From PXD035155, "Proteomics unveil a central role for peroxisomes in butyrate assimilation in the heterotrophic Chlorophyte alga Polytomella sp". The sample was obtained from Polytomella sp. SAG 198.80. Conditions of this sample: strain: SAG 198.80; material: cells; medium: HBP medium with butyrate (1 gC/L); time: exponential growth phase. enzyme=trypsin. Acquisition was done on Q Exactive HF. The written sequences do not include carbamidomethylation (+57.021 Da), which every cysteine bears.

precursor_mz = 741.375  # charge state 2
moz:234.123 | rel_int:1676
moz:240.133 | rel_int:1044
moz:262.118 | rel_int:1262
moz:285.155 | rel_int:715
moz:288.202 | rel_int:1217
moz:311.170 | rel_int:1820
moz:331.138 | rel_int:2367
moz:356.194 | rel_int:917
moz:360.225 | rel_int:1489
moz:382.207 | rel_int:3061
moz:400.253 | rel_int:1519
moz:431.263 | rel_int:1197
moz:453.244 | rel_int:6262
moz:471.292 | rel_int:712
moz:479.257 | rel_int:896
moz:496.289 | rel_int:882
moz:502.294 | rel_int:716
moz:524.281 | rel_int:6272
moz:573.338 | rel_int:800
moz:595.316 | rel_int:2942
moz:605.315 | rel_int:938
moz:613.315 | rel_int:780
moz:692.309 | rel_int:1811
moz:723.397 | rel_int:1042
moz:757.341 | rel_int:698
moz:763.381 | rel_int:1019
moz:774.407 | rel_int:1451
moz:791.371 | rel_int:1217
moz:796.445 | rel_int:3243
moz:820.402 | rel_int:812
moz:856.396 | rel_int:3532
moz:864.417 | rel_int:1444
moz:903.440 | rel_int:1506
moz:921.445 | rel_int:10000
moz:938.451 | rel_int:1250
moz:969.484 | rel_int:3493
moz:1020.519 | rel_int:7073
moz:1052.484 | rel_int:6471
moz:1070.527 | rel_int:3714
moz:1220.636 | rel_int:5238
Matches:
1. NFSLVGTSADETIK (fairly high)
Chemical formula: C64H104N16O24; Cleavages seen: 5 of 13; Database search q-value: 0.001; Protein match: Coiled-coil domain-containing protein 47 (PPAR00522_LOCUS17295, A0A7S0VAS8); Residues: 137-150; Residues the ladder does not order: N1-F2, S3-L4, G6-T7, S8-A9, D10-K14
Peak identities: 921.445 (y9), 1020.519 (y10), 1220.636 (y12), 331.138 (b3-H2O), 234.123 (a2), 903.440 (y9-H2O), 262.118 (b2), 763.381 (y7), 605.315 (y5)